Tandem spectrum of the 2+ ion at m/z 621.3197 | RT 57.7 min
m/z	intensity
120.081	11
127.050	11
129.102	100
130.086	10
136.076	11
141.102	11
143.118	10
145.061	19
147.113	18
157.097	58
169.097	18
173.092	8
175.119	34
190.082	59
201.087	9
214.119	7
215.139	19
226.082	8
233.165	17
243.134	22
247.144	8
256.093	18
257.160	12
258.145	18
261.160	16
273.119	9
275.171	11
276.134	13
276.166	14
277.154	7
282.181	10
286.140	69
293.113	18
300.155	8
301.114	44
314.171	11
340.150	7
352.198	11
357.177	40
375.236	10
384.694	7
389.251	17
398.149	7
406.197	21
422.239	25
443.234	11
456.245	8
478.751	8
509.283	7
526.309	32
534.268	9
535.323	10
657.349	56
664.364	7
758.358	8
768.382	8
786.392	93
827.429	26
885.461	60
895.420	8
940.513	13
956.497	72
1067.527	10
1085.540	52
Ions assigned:
- 129.102: a1
- 786.392: y6
- 956.497: y8
- 286.140: b2
- 885.461: y7
- 157.097: b1
- 657.349: y5
- 1085.540: y9
- 357.177: b3
- 175.119: y1
- 526.309: y4
- 215.139: LT internal
- 258.145: a2
- 389.251: y3
- 276.166: y2
- 443.234: y7^2
- 352.198: HLT internal
- 1067.527: b9
- 534.268: b9^2
- 201.087: EA internal
- 478.751: y8^2
- 173.092: EA-CO internal
- 768.382: y6-H2O
- 456.245: b4
- 300.155: EAV internal
- 384.694: y6-H2O^2
- 509.283: y4-NH3
- 398.149: EMH internal
Ranking:
1) [Carbamyl]-IEAVEMHLTR: high
Modifications: carbamylation on the N-terminus | Formula: C52H88N16O17S | Intensity explained: 61% | Backbone bonds with an ion: 9 of 9 | Protein: General transcription factor 3C polypeptide 4 (GTF3C4, Q9UKN8) | Protein's organism: Homo sapiens | Residues whose order the peaks leave open: none

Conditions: Species: Homo sapiens. Conditions of this sample: clinical group: histologically normal; time: adult; material: CD4+ T cells; extract: basic reversed-phase peptide fractionation; method: basic reversed-phase fractionation, LTQ Orbitrap Elite; fraction: 06. Protein cleavage by trypsin. The spectra were recorded with HCD fragmentation.